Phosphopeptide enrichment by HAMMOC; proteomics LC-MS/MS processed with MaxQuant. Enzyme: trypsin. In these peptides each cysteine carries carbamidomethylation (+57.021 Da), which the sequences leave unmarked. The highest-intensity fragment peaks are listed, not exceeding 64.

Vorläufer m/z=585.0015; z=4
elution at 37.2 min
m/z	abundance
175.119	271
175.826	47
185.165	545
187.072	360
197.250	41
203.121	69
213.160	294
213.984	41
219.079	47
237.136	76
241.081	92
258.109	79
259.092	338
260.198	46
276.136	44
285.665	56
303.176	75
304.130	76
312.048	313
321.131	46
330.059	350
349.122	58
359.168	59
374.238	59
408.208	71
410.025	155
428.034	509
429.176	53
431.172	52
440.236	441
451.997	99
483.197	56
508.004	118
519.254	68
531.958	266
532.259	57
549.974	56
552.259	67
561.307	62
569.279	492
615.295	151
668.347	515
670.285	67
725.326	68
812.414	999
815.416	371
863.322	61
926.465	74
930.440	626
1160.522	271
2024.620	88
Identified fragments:
y1 +R 175.119
y2 +Q 303.176
y3 +H 440.236
y4 +E 569.279
y5 +V 668.347
y6 +F 815.416
y6++ 408.208
y7 +D 930.440
b2 +DA 187.072
b3 +A 258.109
y4-NH3 552.259
y4-H2O++ 276.136
Assignment: DAASVHGESGM(+15.99)EGYDFVEHQR (0.90)
Explained intensity: 36% | Cleavages seen: 9 of 20 | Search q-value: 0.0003 | Neutral mass: 2335.977 Da | Residues whose order the peaks leave open: D1-A2, S4-Y14